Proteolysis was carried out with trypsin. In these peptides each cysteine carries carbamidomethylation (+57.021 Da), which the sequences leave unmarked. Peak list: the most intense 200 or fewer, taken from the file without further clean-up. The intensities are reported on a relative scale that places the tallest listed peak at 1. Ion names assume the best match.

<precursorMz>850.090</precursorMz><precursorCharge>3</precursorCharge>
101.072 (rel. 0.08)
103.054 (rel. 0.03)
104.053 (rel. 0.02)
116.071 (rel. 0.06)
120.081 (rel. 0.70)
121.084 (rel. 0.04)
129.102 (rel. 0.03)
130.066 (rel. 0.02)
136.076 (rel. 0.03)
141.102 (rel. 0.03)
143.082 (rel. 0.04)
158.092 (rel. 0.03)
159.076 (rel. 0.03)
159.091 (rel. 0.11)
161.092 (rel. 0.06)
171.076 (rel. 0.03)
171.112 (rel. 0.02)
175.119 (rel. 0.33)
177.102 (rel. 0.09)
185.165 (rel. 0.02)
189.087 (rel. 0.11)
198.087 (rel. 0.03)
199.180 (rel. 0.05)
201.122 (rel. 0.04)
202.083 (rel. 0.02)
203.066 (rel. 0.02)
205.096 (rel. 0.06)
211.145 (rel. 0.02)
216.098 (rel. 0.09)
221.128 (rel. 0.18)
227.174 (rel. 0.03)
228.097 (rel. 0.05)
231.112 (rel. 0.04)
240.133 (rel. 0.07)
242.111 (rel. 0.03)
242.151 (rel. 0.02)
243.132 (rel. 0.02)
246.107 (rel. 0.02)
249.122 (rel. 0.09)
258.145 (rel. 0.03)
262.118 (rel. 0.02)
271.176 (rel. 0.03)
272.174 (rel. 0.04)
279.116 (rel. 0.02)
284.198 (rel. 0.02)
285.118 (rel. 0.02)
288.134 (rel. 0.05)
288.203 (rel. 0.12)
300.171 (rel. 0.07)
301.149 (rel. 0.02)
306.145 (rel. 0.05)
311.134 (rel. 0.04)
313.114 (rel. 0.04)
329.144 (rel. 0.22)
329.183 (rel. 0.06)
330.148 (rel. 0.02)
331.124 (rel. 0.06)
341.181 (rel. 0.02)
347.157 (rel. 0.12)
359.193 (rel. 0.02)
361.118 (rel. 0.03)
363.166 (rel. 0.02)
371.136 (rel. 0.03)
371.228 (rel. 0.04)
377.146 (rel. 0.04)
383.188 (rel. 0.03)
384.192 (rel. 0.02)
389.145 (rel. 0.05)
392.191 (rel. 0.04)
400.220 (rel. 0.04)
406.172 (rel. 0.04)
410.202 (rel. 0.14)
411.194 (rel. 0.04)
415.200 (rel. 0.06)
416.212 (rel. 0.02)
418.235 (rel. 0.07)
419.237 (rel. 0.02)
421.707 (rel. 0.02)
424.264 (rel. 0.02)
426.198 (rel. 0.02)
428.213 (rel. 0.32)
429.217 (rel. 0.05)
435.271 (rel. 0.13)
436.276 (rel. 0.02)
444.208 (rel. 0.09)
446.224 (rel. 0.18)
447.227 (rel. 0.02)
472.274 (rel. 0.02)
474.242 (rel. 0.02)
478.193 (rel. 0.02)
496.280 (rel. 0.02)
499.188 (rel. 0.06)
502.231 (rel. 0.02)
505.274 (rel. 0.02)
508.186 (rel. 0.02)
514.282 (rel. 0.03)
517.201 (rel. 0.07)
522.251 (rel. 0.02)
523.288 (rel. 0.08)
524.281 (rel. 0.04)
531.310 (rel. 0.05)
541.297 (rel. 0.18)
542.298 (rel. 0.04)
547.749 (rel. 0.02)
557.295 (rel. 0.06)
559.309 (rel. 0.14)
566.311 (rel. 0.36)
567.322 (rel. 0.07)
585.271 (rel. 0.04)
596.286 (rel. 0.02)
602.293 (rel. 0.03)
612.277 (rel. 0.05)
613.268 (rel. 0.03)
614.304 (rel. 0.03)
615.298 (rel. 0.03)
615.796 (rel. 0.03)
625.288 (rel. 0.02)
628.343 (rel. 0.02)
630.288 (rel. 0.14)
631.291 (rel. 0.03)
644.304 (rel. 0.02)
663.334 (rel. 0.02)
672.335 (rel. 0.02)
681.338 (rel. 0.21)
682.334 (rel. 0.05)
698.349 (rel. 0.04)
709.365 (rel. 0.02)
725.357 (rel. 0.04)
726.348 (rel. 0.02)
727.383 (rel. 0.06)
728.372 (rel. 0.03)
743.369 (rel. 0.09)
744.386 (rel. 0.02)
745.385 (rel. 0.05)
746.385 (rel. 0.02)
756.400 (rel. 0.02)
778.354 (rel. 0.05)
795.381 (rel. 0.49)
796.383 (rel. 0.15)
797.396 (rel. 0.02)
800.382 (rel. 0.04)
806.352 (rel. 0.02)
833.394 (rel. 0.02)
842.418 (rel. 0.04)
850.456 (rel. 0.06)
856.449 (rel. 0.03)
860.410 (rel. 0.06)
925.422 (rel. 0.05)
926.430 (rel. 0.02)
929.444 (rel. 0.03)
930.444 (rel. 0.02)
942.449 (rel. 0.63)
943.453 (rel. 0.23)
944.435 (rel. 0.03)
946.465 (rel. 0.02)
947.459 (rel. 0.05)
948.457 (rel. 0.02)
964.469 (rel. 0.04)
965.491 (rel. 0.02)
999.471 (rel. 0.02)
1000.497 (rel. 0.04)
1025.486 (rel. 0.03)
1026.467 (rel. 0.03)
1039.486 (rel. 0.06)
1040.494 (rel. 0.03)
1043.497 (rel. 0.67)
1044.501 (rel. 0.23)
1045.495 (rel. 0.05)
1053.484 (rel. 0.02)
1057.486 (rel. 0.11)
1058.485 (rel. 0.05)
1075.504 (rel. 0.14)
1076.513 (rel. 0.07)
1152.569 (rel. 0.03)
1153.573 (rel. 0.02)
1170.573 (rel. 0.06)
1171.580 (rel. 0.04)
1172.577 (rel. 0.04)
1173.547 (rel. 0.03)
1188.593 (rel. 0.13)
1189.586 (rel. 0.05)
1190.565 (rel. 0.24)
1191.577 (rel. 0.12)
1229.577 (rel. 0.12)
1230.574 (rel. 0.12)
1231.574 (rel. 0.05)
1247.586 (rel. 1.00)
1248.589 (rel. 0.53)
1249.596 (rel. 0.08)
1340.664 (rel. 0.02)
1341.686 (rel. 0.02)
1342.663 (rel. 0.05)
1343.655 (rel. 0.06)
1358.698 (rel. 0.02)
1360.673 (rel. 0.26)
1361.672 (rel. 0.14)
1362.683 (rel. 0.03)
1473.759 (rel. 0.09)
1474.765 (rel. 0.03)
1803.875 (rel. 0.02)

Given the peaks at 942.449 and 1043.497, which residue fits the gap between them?
The spacing comes out at 101.048. That corresponds to threonine (T), residue mass 101.048.

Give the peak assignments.
175.119 (y1+ +R), 288.203 (y2+ +I), 435.271 (y3+ +F), 566.311 (y4+ +M), 681.338 (y5+ +D), 795.381 (y6+ +N), 942.449 (y7+ +F), 1043.497 (y8+ +T), 522.251 (y8++), 1190.565 (y9+ +F), 1247.586 (y10+ +G), 1360.673 (y11+ +L), 1473.759 (y12+ +L), 1803.875 (y15+ +DSQ), 189.087 (b2+ +ST), 246.107 (b3+ +G), 347.157 (b4+ +T), 446.224 (b5+ +V), 559.309 (b6+ +I), 745.385 (b7+ +W), 860.410 (b8+ +D), 1075.504 (b10+ +SQ), 1188.593 (b11+ +L), 1358.698 (b13+ +LG), 158.092 (y1-NH3+), 271.176 (y2-NH3+), 663.334 (y5-H2O+), 778.354 (y6-NH3+), 925.422 (y7-NH3+), 1025.486 (y8-H2O+), 1026.467 (y8-NH3+), 1173.547 (y9-NH3+), 1229.577 (y10-H2O+), 615.298 (y10-H2O++), 1342.663 (y11-H2O+), 1343.655 (y11-NH3+), 728.372 (y12-H2O++), 171.076 (b2-H2O+), 228.097 (b3-H2O+), 329.144 (b4-H2O+), 428.213 (b5-H2O+), 541.297 (b6-H2O+), 727.383 (b7-H2O+), 1057.486 (b10-H2O+), 1170.573 (b11-H2O+), 161.092 (a2+), 531.310 (a6+), 159.076 (TG internal), 171.112 (LG internal), 177.102 (GF-CO internal), 198.087 (SQ-H2O internal), 199.180 (LL-CO internal), 201.122 (TV internal), 203.066 (DS internal), 205.096 (GF internal), 216.098 (SQ internal), 221.128 (FT-CO internal), 227.174 (LL internal), 231.112 (FT-H2O internal), 240.133 (GTV-H2O internal), 242.151 (QL internal), 249.122 (FT internal), 258.145 (GTV internal), 262.118 (FN internal), 272.174 (IW-CO internal), 279.116 (MF internal), 284.198 (LLG internal), 288.134 (GFT-H2O internal), 300.171 (IW internal), 306.145 (GFT internal), 313.114 (DSQ-H2O internal), 329.183 (SQL internal), 331.124 (DSQ internal), 359.193 (TGTV internal), 361.118 (NDM internal), 363.166 (TFN internal), 371.136 (WDS-H2O internal), 371.228 (GTVI internal), 377.146 (FND internal), 389.145 (WDS internal), 415.200 (IWD internal), 444.208 (DSQL internal), 478.193 (TFND internal), 502.231 (IWDS internal), 508.186 (FNDM internal), 517.201 (WDSQ internal), 101.072 (immonium Q), 104.053 (immonium M), 120.081 (immonium F), 159.091 (immonium W), 121.084 (immonium F isotope), 330.148 (b4-H2O+ isotope), 429.217 (b5-H2O+ isotope), 436.276 (y3+ isotope), 447.227 (b5+ isotope), 542.298 (b6-H2O+ isotope), 615.796 (y10-H2O++ isotope), 746.385 (b7+ isotope), 796.383 (y6+ isotope), 926.430 (y7-NH3+ isotope), 943.453 (y7+ isotope), 1044.501 (y8+ isotope), 1045.495 (y8+ 2nd isotope), 1058.485 (b10-H2O+ isotope), 1076.513 (b10+ isotope), 1171.580 (b11-H2O+ isotope), 1172.577 (b11-H2O+ 2nd isotope), 1189.586 (b11+ isotope), 1191.577 (y9+ isotope), 1230.574 (y10-H2O+ isotope), 1231.574 (y10-H2O+ 2nd isotope), 1248.589 (y10+ isotope), 1249.596 (y10+ 2nd isotope), 1361.672 (y11+ isotope), 1362.683 (y11+ 2nd isotope), 1474.765 (y12+ isotope)

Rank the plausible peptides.
STGTVIWDSQLLGFTFNDMFIR
Conf.: very high, 99%

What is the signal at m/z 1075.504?
The peak at m/z 1075.504 comes from b10+, that is, the first 10 residues (STGTVIWDSQ), charge 1+.

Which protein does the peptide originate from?
Sucrase-isomaltase, intestinal (Mgam, A0A571BF69), residues 1969 to 1990.

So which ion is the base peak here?
Assignment for m/z 1247.586: y10+, i.e. the last 10 residues (GFTFNDMFIR), charge 1+.

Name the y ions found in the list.
y1, y2, y3, y4, y5, y6, y7, y8, y9, y10, y11, y12 and y15.